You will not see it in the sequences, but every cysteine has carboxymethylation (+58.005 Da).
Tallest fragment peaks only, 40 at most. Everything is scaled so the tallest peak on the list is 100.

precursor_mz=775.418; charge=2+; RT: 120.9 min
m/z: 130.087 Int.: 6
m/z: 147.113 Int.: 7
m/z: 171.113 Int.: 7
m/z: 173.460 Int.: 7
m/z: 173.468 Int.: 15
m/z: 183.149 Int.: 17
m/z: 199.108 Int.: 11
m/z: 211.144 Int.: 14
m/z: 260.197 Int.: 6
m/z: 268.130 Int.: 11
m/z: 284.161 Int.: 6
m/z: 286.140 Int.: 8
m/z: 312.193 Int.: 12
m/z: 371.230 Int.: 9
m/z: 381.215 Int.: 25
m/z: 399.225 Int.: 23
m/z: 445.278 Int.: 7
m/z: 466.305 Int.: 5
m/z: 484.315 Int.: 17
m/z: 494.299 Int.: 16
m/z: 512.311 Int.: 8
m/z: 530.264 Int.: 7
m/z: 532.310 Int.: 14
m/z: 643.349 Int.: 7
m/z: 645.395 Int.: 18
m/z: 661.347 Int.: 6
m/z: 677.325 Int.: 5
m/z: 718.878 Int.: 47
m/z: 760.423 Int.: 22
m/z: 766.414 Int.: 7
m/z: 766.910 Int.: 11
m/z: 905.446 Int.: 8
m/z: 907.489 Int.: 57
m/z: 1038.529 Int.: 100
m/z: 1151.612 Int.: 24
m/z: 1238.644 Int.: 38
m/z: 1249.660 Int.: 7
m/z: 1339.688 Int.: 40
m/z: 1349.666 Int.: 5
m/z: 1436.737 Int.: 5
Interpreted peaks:
* 147.11 = y1 +K
* 260.20 = y2 +L
* 445.28 = y4 +NA
* 532.31 = y5 +S
* 645.40 = y6 +I
* 760.42 = y7 +D
* 907.49 = y8 +F
* 1038.53 = y9 +M
* 1151.61 = y10 +I
* 1238.64 = y11 +S
* 1339.69 = y12 +T
* 1436.74 = y13 +P
* 718.88 = y13++
* 211.14 = b2 +LP
* 312.19 = b3 +T
* 399.23 = b4 +S
* 512.31 = b5 +I
* 643.35 = b6 +M
* 905.45 = b8 +FD
* 130.09 = y1-NH3
* 661.35 = y12-H2O++
* 381.22 = b4-H2O
* 494.30 = b5-H2O
* 183.15 = a2
* 371.23 = a4
* 484.32 = a5
* 766.41 = prec-H2O++
* 766.91 = prec-NH3++
* 171.11 = int PT-CO
* 199.11 = int PT
* 268.13 = int PTS-H2O
* 286.14 = int PTS
* 530.26 = int PTSIM
Putative peptide: LPTSIMFDISNALK
Posterior probability: 99%
PTMs: none | Molecular formula: C70H116N16O21S | Calculated mass: 1548.8222 Da | Backbone bonds with an ion: 12 of 13 | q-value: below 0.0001 | Precursor neutral mass: 1548.821 Da | Order not fixed by the main ion series: N11-A12

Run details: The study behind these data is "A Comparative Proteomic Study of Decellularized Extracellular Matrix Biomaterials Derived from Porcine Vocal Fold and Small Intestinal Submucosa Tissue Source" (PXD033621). organism=Sus scrofa. The sample: material: vocal fold; treatment: native (not decellularized). Peptides were generated by digestion with trypsin. Acquisition was done on Orbitrap Fusion.